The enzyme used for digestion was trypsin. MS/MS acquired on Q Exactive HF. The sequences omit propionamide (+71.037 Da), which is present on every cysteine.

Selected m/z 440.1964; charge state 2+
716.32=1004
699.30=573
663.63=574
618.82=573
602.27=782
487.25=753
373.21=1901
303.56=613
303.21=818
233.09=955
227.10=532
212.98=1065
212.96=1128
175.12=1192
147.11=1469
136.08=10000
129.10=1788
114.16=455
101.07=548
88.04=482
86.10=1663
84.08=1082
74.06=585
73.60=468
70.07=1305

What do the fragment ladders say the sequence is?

Neutral mass 878.378 Da (precursor m/z 440.1964, 2+).

y ladder (C-terminus first), start = water + proton (19.018):
y1 147.11: +128.09 = K
y3 373.21: +226.10 = perhaps E + P (order unknown)
y4 487.25: +114.04 = N
y5 602.27: +115.02 = D
y6 716.32: +114.05 = N
From the final y ion to the full peptide (MH+): 163.07 = Y

From these steps alone: YNDN(226.10 Da)K.

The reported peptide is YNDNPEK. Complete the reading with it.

226.10: PE, 226.095 by calculation
Total: 878.377 Da calculated, 878.378 Da from the precursor.

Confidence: firm, 99%
What each peak is: 70.07 -> immonium P, 84.08 -> immonium K-NH3, 88.04 -> immonium D, 129.10 -> y1-H2O, 136.08 -> immonium Y, 147.11 -> y1, 227.10 -> PE internal, 373.21 -> y3, 487.25 -> y4, 602.27 -> y5, 699.30 -> y6-NH3, 716.32 -> y6